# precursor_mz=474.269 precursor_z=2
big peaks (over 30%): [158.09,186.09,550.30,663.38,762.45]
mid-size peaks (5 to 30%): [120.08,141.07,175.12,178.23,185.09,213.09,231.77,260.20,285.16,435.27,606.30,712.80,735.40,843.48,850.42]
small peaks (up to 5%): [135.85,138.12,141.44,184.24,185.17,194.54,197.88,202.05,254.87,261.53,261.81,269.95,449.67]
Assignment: NAVLDLFR (0.95)
Modifications: none | Monoisotopic mass: 946.5236 Da | Share of listed intensity explained: 67% | Backbone bonds with an ion: 5 of 7 | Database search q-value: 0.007 | Precursor neutral mass: 946.523 Da
Identified fragments:
  175.12 y(1)
  435.27 y(3)
  550.30 y(4)
  663.38 y(5)
  762.45 y(6)
  186.09 b(2)
  285.16 b(3)
  158.09 a(2)
  120.08 imm(F)

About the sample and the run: Species listed for the study: Spodoptera frugiperda and Trichoplusia ni. The sample: strain: High Five; material: cells; extract: tryptic peptides, high pH reversed-phase prefractionated; method: MaxQuant Andromeda peak list, HCD FTMS. Protease used: trypsin. Charge deconvolution was applied to those fragments whose charge was readable.